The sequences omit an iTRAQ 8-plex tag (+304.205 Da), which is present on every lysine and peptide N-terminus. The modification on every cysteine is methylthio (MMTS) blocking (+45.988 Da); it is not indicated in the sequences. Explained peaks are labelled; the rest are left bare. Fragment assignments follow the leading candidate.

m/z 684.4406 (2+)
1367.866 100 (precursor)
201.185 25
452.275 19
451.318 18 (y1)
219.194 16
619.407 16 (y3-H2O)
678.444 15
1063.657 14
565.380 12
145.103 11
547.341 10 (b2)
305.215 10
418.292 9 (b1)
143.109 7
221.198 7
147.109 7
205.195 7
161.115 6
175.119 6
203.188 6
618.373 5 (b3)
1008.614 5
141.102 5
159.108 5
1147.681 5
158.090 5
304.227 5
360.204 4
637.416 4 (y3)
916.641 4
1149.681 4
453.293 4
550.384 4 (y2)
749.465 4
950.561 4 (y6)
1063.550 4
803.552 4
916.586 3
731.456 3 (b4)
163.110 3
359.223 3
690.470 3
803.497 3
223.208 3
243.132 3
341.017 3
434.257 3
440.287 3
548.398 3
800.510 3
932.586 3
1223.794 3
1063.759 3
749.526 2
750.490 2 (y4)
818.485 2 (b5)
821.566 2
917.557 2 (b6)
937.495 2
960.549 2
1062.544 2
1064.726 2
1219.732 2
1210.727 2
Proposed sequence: LEALSVK
Probability correct: 99%
Runners-up: nothing close
Molecular formula: C48[13C]14H110N14[15N]2O17
Calculated monoisotopic mass: 1366.8645 Da
Share of listed intensity explained: 39%
Cleavages seen: 6 of 6
Precursor neutral mass: 1366.867 Da

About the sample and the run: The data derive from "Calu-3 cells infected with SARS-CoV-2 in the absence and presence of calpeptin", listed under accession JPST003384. Species of origin: Homo sapiens. Experimental condition: strain: Calu-3; material: cells. The digest was prepared with trypsin. The data come from TripleTOF 5600.